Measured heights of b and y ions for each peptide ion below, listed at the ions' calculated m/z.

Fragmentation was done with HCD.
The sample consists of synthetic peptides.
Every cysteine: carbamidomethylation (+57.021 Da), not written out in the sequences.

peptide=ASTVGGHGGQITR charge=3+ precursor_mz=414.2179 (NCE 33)
159.076 15 b2
175.119 35 y1
276.167 10 y2
384.709 66 y7++
389.251 9 y3
413.220 15 y8++
441.731 100 y9++
491.265 46 y10++
541.789 15 y11++
574.331 17 y5
585.305 12 y12++
631.352 73 y6
768.411 10 y7
882.454 33 y9

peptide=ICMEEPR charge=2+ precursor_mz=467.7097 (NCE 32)
175.119 7 y1
272.172 60 y2
274.122 23 b2
331.152 1 y5++
401.214 12 y3
405.162 1 b3
411.168 13 y6++
530.257 34 y4
534.205 1 b4
661.297 100 y5
821.328 75 y6

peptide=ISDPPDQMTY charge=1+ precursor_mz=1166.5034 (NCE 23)
201.123 1 b2
413.203 1 b4
510.256 1 b5
542.228 3 y4
625.283 4 b6
753.341 21 b7
754.308 7 y6
851.360 100 y7
884.382 40 b8
966.387 27 y8
985.430 28 b9
1053.419 3 y9

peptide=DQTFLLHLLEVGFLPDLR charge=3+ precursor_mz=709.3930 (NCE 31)
175.119 14 y1
244.093 41 b2
250.645 5 y4++
288.203 96 y2
345.140 9 b3
403.230 3 y3
500.283 78 y4
613.367 24 y5
704.901 5 y12++
760.435 39 y6
761.443 13 y13++
817.457 100 y7
855.436 10 b7
891.519 9 y15++
916.525 28 y8
942.043 13 y16++
968.520 20 b8
1045.568 23 y9
1081.604 12 b9
1158.652 22 y10
1210.647 25 b10
1271.736 14 y11
1309.715 3 b11
1366.737 15 b12

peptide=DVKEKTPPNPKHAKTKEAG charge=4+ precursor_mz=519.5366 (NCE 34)
147.076 11 y2
215.103 33 b2
351.195 22 b6++
399.721 18 b7++
421.230 22 y8++
458.921 100 y13+++
472.240 34 b4
505.262 29 y5
505.269 29 b9++
524.295 20 b14+++
533.804 36 y10++
590.825 23 y11++
600.335 36 b5
621.015 70 y17+++
639.352 77 y12++
687.878 97 y13++

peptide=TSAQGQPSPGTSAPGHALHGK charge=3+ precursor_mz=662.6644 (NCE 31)
147.113 5 y1
189.087 13 b2
204.134 7 y2
260.124 7 b3
341.193 9 y3
388.183 11 b4
408.727 15 y8++
445.204 4 b5
525.314 5 y5
566.797 3 y12++
573.263 10 b6
615.323 100 y13++
658.839 12 y14++
707.365 84 y15++
719.395 4 y7
757.348 4 b8
799.905 12 y17++
816.448 45 y8
887.485 8 y9
899.453 5 y19++
974.517 9 y10
1075.564 3 y11
1132.586 5 y12
1229.639 17 y13
1316.671 3 y14
1413.723 6 y15

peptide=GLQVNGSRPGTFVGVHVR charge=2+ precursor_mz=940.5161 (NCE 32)
171.113 11 b2
175.119 85 y1
274.187 15 y2
299.171 51 b3
398.240 9 b4
411.246 17 y3
510.315 5 y4
534.801 4 y10++
567.336 14 y5
569.304 3 b6
656.368 5 y12++
666.405 6 y6
684.878 10 y13++
685.862 5 b14++
741.900 6 y14++
791.434 10 y15++
803.926 29 b16++
812.437 44 b8
853.460 13 b17++
855.463 7 y16++
909.490 5 b9
912.005 4 y17++
914.521 6 y8
971.542 5 y9
1067.559 5 b11
1068.595 100 y10
1214.628 4 b12
1313.696 9 b13
1370.718 8 b14
1469.786 30 b15
1705.913 18 b17

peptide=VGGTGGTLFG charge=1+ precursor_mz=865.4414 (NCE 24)
157.097 1 b2
214.119 1 b3
223.108 8 y2
315.166 5 b4
336.192 3 y3
372.188 4 b5
429.209 9 b6
437.239 5 y4
530.257 32 b7
551.282 15 y6
643.341 100 b8
652.330 10 y7
709.352 26 y8
766.373 10 y9
790.409 80 b9